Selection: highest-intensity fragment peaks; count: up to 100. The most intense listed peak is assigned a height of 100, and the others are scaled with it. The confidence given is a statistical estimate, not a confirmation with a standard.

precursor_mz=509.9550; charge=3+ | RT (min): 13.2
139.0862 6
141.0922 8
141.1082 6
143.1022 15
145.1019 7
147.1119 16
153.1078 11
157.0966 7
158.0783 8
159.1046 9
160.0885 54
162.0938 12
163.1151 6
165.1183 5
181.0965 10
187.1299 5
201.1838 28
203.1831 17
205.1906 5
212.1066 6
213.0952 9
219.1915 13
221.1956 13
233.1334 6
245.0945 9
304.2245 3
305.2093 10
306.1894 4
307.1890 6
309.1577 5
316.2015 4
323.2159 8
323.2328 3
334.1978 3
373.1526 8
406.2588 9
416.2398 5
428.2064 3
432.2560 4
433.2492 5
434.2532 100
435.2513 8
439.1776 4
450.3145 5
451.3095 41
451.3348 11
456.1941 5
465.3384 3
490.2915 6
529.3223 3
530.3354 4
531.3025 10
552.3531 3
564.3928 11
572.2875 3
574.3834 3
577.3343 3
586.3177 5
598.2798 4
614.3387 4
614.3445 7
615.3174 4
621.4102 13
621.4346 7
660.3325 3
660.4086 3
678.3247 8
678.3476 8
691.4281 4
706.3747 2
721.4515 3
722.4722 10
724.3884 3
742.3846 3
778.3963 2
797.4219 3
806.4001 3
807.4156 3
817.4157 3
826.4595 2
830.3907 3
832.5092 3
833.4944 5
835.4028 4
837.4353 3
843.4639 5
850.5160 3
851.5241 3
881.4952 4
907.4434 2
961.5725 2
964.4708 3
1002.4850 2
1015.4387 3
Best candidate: [iTRAQ8plex]-EPM[Oxidation]QTGIK[iTRAQ8plex]
Chance of being right: 75%
Alternatives: [iTRAQ8plex]-EPM[Oxidation]QTGLK[iTRAQ8plex] (25%)
Peak labels, taking the likeliest candidate:
y1	451.3095
y2	564.3928
y3	621.4346
y4	722.4722
y5	850.5160
b1	434.2532
b2	531.3025
b3	678.3476
b4	806.4001
b5	907.4434
b6	964.4708
y5-H2O	832.5092
y5-NH3	833.4944
b3-CH4SO	614.3445
b3-H2O	660.3325
a1	406.2588
int(PM[Oxidation]Q)	373.1526
intact tag	305.2093
y5 M+1	851.5241

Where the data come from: Taxon: Mus musculus. Conditions of this sample: material: cultured fibroblast cells; time: 24 h treatment; medium: DMEM with 10% fetal bovine serum; mixed in run: normal NIH-3T3 and Ras-transformed NIH-3T3 cells treated with vehicle (DMSO), geldanamycin, PU-H71 or pochoxime A. enzyme=trypsin. Instrument: TripleTOF 5600.